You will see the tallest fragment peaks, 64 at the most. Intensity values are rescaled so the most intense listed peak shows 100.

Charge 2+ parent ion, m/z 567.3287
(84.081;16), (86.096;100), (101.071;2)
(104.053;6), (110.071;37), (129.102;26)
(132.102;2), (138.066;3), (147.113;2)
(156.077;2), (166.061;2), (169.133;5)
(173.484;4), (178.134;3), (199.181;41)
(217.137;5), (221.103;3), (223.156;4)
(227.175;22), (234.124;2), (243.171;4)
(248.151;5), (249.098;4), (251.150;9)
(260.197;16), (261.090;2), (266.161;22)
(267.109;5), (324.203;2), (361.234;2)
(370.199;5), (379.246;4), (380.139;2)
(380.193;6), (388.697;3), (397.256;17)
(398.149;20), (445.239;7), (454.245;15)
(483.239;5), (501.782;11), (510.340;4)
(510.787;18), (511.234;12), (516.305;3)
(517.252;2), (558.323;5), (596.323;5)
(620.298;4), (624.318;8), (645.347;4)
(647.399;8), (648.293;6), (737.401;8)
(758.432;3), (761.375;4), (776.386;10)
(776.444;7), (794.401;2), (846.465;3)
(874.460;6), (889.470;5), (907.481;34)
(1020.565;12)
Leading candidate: ILMEHIHKL (0.99)
Modified residues: none
Chemical formula: C52H88N14O12S
Calculated mass: 1132.6427 Da
Precursor mass error: +0.1 ppm
Bond coverage: 8 of 8
Protein: Large ribosomal subunit protein eL19 (RPL19, P84098)
Position in protein: 137-145
Taxon: Homo sapiens
Observed mass: 1132.643 Da
Assigned peaks:
86.10 → immonium L/I
199.18 → a_2
110.07 → immonium H
907.48 → y_7
227.18 → b_2
266.16 → HK internal
398.15 → MEH internal
510.79 → y_8++
397.26 → y_3
84.08 → immonium K-NH3
260.20 → y_2
454.25 → y_7++
1020.57 → y_8
511.23 → LMEH internal
501.78 → b_8++
251.15 → HI internal
624.32 → b_5
647.40 → y_5
737.40 → b_6
445.24 → y_7-H2O++
776.44 → y_6
874.46 → b_7
380.19 → EHI internal
104.05 → immonium M
267.11 → EH internal
558.32 → p-H2O++
596.32 → a_5
889.47 → y_7-H2O
249.10 → EH-H2O internal
379.25 → y_3-H2O
510.34 → y_4
223.16 → HI-CO internal
243.17 → y_2-NH3
758.43 → y_6-H2O
516.31 → HIHK internal
846.47 → a_7
132.10 → y_1
517.25 → EHIH internal
380.14 → MEH-H2O internal
324.20 → y_5++
261.09 → ME internal

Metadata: This one is from Homo sapiens. Experimental condition: run type: fraction series; strain: SK-N-MC expressing HLA-A*02:01; material: cells; health: Ewing sarcoma; treatment: interferon gamma; dose: 100 IU/mL; time: 24 h; extract: HLA class I peptides (bb7.2 immunoprecipitation); fraction: 10. The peptides went into the measurement without being digested by a protease. Mass spectrometer Orbitrap Fusion, fragmentation HCD.